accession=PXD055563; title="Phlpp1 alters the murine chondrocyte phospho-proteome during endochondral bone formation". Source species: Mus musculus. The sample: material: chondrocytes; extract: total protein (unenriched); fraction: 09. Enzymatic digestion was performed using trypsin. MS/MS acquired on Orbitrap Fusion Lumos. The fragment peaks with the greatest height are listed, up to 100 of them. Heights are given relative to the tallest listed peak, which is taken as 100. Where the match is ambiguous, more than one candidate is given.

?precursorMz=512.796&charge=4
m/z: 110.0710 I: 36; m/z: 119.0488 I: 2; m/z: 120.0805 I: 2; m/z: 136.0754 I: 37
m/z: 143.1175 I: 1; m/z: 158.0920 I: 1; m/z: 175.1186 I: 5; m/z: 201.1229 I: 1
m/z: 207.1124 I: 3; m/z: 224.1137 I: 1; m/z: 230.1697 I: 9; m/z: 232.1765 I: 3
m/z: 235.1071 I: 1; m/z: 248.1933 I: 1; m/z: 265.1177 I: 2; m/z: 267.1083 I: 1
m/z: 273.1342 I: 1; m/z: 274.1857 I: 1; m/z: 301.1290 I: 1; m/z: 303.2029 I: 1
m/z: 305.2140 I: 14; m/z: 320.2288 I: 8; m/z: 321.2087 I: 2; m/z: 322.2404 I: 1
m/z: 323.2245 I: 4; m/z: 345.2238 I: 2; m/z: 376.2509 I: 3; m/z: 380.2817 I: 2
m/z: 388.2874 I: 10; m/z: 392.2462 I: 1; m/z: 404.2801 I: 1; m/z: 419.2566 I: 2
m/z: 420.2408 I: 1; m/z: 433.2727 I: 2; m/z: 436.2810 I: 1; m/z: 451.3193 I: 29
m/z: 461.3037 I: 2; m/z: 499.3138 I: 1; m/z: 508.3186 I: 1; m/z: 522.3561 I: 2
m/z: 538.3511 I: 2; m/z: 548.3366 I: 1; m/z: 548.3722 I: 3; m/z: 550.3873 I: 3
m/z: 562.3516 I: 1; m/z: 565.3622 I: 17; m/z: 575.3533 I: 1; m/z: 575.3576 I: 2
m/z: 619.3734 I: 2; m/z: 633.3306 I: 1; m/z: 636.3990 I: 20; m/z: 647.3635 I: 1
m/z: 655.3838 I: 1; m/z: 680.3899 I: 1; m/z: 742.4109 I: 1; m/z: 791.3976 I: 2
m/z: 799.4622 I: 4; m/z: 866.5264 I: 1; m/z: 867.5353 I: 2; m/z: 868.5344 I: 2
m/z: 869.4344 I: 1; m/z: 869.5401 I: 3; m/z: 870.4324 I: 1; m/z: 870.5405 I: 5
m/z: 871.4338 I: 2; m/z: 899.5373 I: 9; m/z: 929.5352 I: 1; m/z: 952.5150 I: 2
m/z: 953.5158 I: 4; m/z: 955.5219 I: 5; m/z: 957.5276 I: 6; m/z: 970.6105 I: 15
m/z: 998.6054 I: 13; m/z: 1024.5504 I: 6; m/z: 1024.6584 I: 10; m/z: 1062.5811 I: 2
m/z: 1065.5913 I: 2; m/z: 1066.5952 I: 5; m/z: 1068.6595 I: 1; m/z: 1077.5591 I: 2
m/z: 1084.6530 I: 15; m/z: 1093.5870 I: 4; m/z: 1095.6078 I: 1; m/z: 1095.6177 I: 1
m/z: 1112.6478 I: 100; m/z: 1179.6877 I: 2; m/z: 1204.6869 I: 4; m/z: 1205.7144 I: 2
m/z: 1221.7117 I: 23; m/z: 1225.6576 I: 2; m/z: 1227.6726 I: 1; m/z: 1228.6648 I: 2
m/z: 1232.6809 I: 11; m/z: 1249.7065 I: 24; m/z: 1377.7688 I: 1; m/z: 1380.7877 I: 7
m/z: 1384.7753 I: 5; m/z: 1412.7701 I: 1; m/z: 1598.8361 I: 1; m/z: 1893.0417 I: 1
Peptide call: [+304.2071]-NRPINVNHYANK[+304.2071]
Estimated confidence: 99%
PTMs: a TMTpro tag on the N-terminus and a TMTpro tag on K12
Calculated mass: 2047.1572 Da
Residues the ladder does not order: P3-N5
Labelled peaks: b7 1112.6478 | Y immonium 136.0754 | H immonium 110.0710 | y1 451.3193 | b8 1249.7065 | a8 1221.7117 | y3 636.3990 | y2 565.3622 | a7 1084.6530 | a6 970.6105 | cleaved tag 305.2140 | b6 998.6054 | b8-NH3 1232.6809 | b5 899.5373 | a9 1384.7753 | y4 799.4622 | int(YA-CO) 207.1124 | b2 575.3576 | b1 419.2566 | y3-NH3 619.3734 | b9 1412.7701 | b10++ 742.4109 | b7-NH3 1095.6177 | y2-NH3 548.3366 | int(HY-CO) 273.1342 | int(YA) 235.1071 | b3-NH3 655.3838 | int(HY) 301.1290